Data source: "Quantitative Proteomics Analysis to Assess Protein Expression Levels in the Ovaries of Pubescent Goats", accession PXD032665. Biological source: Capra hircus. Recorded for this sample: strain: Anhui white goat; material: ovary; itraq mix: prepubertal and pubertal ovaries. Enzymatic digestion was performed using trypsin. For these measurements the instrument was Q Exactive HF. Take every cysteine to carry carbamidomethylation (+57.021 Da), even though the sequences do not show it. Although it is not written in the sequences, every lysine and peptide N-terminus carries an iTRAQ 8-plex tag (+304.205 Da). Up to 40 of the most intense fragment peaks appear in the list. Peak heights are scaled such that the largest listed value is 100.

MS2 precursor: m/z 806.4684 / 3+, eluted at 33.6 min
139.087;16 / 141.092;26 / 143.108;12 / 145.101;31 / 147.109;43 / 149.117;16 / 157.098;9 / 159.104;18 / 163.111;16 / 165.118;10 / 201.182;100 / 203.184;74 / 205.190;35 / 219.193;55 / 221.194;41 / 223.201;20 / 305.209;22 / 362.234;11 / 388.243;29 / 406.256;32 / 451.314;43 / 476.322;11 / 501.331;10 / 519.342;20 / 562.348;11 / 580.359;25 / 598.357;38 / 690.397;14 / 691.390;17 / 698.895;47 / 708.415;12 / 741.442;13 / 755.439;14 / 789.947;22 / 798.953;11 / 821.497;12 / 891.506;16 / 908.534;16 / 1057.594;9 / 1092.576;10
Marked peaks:
y1+	451.314
y2+	580.359
y3+	708.415
y4+	821.497
y5+	908.534
b1+	406.256
b2+	519.342
b3++	476.322
b5++	598.357
b7++	698.895
b8++	755.439
b9++	798.953
y2-H2O+	562.348
y3-H2O+	690.397
y3-NH3+	691.390
y5-NH3+	891.506
b2-H2O+	501.331
b9-H2O++	789.947
tag ion	305.209
Proposed peptides:
  TIKEDSNLSLQEK	99%
Calculated mass: 2416.3941 Da
Error: -4.4 ppm
Intensity explained: 40%
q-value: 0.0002
Neutral mass: 2416.383 Da